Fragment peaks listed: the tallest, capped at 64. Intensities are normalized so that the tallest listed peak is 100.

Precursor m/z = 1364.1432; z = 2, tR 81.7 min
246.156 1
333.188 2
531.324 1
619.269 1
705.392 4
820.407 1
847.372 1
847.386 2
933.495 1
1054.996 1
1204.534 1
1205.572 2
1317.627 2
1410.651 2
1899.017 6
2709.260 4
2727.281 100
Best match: ADAVFDLDSGNVISDQM[Oxidation]LDSSVVSAR
P(correct): 90%
Modified residues: oxidation on M17
Formula: C113H183N31O45S
Calculated mass: 2726.2705 Da
Precursor error: +0.5 ppm
Backbone bonds with an ion: 10 of 25
Precursor neutral mass: 2726.272 Da
Order not fixed by the main ion series: A1-D6, L7-D8, S9-V12, S14-M17, A25-R26
Assigned peaks: 246.156 is y2+ +AR | 333.188 is y3+ +S | 531.324 is y5+ +VV | 705.392 is y7+ +SS | 820.407 is y8+ +D | 933.495 is y9+ +L | 1410.651 is y13+ | 1054.996 is y20++ | 619.269 is b6+ | 847.386 is b8+ +LD | 1204.534 is b12+ | 1317.627 is b13+ +I | 2727.281 is p+

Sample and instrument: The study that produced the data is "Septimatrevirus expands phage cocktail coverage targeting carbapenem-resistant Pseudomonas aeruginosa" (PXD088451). Septimatrevirus and Pbunavirus phages were isolated and characterized for host range against carbapenem-resistant Pseudomonas aeruginosa, cytotoxicity and cocktail stability. Proteomics was used to characterize a purified phage preparation (virion proteins); a single run is deposited. Proteolysis was carried out with trypsin. Data were collected on timsTOF HT.